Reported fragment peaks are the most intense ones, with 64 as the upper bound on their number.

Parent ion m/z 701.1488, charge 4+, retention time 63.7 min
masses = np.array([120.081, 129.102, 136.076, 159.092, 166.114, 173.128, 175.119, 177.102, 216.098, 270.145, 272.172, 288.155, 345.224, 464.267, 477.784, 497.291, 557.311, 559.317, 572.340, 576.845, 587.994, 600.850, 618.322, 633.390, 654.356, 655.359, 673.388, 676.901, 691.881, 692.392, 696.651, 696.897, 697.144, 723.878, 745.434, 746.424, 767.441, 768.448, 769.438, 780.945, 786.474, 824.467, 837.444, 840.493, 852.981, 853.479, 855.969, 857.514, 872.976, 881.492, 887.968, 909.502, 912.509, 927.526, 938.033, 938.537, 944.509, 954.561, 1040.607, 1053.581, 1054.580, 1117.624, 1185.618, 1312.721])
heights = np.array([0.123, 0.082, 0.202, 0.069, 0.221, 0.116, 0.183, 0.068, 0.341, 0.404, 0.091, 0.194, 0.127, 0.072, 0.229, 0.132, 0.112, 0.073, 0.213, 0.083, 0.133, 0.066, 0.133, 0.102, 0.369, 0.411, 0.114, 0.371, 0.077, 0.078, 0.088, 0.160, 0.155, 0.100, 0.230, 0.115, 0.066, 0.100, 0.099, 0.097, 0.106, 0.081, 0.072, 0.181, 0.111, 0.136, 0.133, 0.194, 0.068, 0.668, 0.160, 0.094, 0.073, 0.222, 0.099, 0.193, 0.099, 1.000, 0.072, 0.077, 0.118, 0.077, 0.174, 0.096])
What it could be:
1. LTRLLQDSLGGSAHSILIANIAPERR, 99%
Modified residues: none | Chemical formula: C121H209N39O37 | Explained intensity: 41% | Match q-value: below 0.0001 | Protein match: Kinesin-like protein KIF22 (KIF22, Q14807) | Residues: 325-350 | Species: Homo sapiens | Neutral mass: 2800.566 Da | Residues the ladder does not order: L1-D7, A19-A22, P23-E24
Marked peaks:
* 166.11 = y2++
* 175.12 = y1
* 216.10 = int GSA
* 464.27 = b8++
* 497.29 = y13+++
* 557.31 = y4
* 576.85 = y10++
* 587.99 = y17+++
* 633.39 = y11++
* 676.90 = y12++
* 696.65 = prec-H2O++++
* 696.90 = prec-NH3++++
* 697.14 = prec-NH3++++ M+1
* 745.43 = y13++
* 780.95 = y14++
* 824.47 = y15++
* 840.49 = b7
* 852.98 = y16++
* 853.48 = y16++ M+1
* 881.49 = y17++
* 927.53 = b8
* 938.03 = y18++
* 938.54 = b18++
* 1040.61 = b9
* 1312.72 = b13

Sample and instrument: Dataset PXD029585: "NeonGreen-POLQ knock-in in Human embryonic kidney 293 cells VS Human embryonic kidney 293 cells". Species: Homo sapiens. Conditions of this sample: strain: HEK-293T; material: nuclear extract; extract: mNeonGreen-Trap immunoprecipitation. Digestion: trypsin. MS/MS on Orbitrap Exploris 480, fragmentation by HCD.